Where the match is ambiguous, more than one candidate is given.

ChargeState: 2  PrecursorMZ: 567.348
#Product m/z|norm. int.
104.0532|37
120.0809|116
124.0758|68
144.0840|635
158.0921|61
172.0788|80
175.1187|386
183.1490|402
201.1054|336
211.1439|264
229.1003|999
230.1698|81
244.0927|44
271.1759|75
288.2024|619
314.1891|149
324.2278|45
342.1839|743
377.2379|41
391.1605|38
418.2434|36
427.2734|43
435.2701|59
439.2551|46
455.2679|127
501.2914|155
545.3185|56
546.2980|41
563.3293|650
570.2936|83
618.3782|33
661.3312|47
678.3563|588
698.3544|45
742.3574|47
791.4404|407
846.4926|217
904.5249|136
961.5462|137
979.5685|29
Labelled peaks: 120.08 = imm(F); 158.09 = y1-NH3; 175.12 = y1; 230.17 = intact tag; 271.18 = y2-NH3; 288.20 = y2; 377.24 = b1; 618.38 = b4; 846.49 = b6
Leading candidate: [TMT6plex]-FAGLLDLR (confident)
Mods: a TMT 6/10/11-plex tag on the N-terminus | Molecular formula: C50[13C]4H89N12[15N]O13 | Calculated monoisotopic mass: 1132.6807 Da | Explained intensity: 20% | Backbone bonds with an ion: 4 of 7 | Neutral mass: 1132.681 Da

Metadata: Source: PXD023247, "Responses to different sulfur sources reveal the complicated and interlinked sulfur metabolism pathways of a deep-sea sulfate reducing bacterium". The sample was prepared from Oceanidesulfovibrio marinus. Experimental condition: run type: fraction series; strain: CS1; material: cells. Proteolysis was carried out with trypsin. Instrument: Q Exactive Plus, HCD.